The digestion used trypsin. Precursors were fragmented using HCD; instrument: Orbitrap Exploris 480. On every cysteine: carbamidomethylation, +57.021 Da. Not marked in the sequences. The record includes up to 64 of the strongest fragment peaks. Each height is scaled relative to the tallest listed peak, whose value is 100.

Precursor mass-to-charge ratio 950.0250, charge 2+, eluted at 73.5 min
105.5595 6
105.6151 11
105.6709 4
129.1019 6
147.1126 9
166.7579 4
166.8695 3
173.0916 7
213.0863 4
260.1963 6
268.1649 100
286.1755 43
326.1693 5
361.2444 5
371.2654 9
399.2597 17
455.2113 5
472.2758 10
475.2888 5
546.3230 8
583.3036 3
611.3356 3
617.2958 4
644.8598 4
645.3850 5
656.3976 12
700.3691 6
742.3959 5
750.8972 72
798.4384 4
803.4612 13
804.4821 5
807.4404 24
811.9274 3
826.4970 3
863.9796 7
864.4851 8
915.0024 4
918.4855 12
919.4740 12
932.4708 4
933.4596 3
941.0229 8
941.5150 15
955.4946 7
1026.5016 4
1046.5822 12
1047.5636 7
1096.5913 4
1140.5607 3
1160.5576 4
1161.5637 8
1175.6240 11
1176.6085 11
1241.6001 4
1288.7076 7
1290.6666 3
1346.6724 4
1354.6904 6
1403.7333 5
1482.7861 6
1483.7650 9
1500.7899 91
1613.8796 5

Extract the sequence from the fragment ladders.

Precursor m/z 950.0250, charge 2+, neutral mass 1898.035 Da.

y ions in order from the C-terminus, measured from water plus a proton (19.018):
y1 147.1126: +128.0948 = K
y2 260.1963: +113.0837 = L/I
y3 361.2444: +101.0481 = T
y4 475.2888: +114.0444 = N
y5 546.3230: +71.0342 = A
y6 645.3850: +99.0620 = V
y8 803.4612: +158.0762 = a gap consistent with A + S, or G + T
y9 918.4855: +115.0243 = D
y10 1046.5822: +128.0967 = K
y11 1175.6240: +129.0418 = E
y12 1288.7076: +113.0836 = L/I
y13 1403.7333: +115.0257 = D
y14 1500.7899: +97.0566 = P
y15 1613.8796: +113.0897 = L/I
How far from the last y ion to MH+? 285.16 = a gap consistent with E + R, or V + W

b ladder (N-terminus first), start = proton (1.007):
b2 173.0916: +172.0843 = a gap consistent with A + T
b3 286.1755: +113.0839 = L/I
b4 399.2597: +113.0842 = L/I
b6 611.3356: +212.0759 = a gap consistent with D + P
b(n) 1096.5913: +485.2557 = an unresolved gap

Sequence with mass gaps: [gap 172.0843]LLPDLEKD[gap 158.0762]VANTLK. L is written for L/I.

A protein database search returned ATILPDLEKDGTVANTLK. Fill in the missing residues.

AT weighs 172.085, for the gap of 172.0843.
GT weighs 158.069, for the gap of 158.0762.
Total: 1898.036 Da calculated, 1898.035 Da from the precursor.

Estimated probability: 99%
Explained peaks: y_1-H2O 129.1019; y_1 147.1126; b_2 173.0916; internal PD 213.0863; y_2 260.1963; b_3-H2O 268.1649; b_3 286.1755; internal LPD 326.1693; y_3 361.2444; a_4 371.2654; b_4 399.2597; internal PDLE 455.2113; y_4 475.2888; y_5 546.3230; internal PDLEK 583.3036; b_6 611.3356; y_12^2 644.8598; y_6 645.3850; y_14^2 750.8972; y_15-H2O^2 798.4384; y_8 803.4612; y_15^2 807.4404; y_16^2 863.9796; y_16^2+i 864.4851; y_9 918.4855; precursor-H2O^2 941.0229; precursor-NH3^2 941.5150; y_10 1046.5822; b_10 1096.5913; y_11 1175.6240; y_12 1288.7076; y_13 1403.7333; y_14-H2O 1482.7861; y_14-NH3 1483.7650; y_14 1500.7899; y_15 1613.8796